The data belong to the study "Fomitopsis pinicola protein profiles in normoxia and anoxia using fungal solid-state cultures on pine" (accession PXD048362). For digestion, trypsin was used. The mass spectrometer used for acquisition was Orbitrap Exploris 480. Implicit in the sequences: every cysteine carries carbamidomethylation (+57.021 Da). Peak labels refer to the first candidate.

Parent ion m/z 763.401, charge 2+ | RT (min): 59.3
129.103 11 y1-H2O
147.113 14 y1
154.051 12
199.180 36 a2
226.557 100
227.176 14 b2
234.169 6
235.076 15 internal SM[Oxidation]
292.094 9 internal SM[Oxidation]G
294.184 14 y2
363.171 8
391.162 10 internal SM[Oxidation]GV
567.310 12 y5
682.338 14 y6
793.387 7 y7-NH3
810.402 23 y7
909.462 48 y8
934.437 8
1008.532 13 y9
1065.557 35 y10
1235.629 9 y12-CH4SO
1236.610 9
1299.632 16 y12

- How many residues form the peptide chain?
  Residues: 14.

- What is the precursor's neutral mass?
  Computed: 1524.787 Da. Method: (m/z − 1.00728) × 2.

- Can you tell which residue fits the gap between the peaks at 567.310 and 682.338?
  The gap comes to 115.028. The residue that fits is aspartate (D), residue mass 115.027.

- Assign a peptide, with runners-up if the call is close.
  LLSM[Oxidation]GVVQDSSVFK
Confidence: 0.99